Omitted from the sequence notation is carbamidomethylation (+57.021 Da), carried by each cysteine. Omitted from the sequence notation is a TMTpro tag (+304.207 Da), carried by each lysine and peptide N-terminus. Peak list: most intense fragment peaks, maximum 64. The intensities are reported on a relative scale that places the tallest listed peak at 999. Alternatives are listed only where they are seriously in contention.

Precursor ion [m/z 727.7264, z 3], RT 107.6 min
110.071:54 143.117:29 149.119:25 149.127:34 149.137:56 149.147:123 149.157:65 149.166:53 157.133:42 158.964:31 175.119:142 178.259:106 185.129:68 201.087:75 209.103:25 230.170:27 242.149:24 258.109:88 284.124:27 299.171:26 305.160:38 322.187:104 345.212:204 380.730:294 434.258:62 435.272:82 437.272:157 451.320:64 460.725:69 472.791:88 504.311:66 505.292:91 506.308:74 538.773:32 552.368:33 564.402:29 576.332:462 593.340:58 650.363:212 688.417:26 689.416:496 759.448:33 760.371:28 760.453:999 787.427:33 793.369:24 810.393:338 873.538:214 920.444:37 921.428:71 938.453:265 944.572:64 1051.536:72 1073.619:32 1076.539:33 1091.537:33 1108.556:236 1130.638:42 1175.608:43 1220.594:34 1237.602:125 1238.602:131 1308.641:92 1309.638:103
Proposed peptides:
- EAALALAEGLQCGSALFR (prob. 99%)
Mods: only the fixed ones
Chemical formula: C89[13C]7H158N24[15N]2O29S
Theoretical neutral mass: 2180.1584 Da
Precursor mass error: -0.5 ppm
Matched intensity: 73%
Cleavages seen: 17 of 17
Observed mass: 2180.157 Da
Explained peaks:
110.071 54 ?
143.117 29 ?
149.119 25 ?
149.127 34 ?
149.137 56 ?
149.147 123 ?
149.157 65 ?
149.166 53 ?
157.133 42 AL-CO internal
158.964 31 ?
175.119 142 y(1)
178.259 106 ?
185.129 68 AL internal
201.087 75 AE internal
209.103 25 ?
230.170 27 ?
242.149 24 LQ internal
258.109 88 AEG internal
284.124 27 ?
299.171 26 GLQ internal
305.160 38 y(2)-NH3
322.187 104 y(2)
345.212 204 ?
380.730 294 ?
434.258 62 b(1)
435.272 82 y(3)
437.272 157 ?
451.320 64 ?
460.725 69 y(8)-H2O^2+
472.791 88 ?
504.311 66 ?
505.292 91 b(2)
506.308 74 y(4)
538.773 32 ?
552.368 33 ?
564.402 29 ?
576.332 462 b(3)
593.340 58 y(5)
650.363 212 y(6)
688.417 26 ?
689.416 496 b(4)
759.448 33 ?
760.371 28 ?
760.453 999 b(5)
787.427 33 ?
793.369 24 y(7)-NH3
810.393 338 y(7)
873.538 214 b(6)
920.444 37 y(8)-H2O
921.428 71 y(8)-NH3
938.453 265 y(8)
944.572 64 b(7)
1051.536 72 y(9)
1073.619 32 b(8)
1076.539 33 ?
1091.537 33 y(10)-NH3
1108.556 236 y(10)
1130.638 42 b(9)
1175.608 43 ?
1220.594 34 ?
1237.602 125 y(11)
1238.602 131 y(11) isotope
1308.641 92 y(12)
1309.638 103 y(12) isotope

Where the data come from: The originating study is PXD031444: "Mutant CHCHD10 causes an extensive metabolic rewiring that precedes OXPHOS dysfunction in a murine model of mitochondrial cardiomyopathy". Organism of origin: Mus musculus. Conditions of this sample: material: heart. Protein digestion was performed with trypsin. The mass spectrometer used was Orbitrap Fusion Lumos, with HCD as the fragmentation method.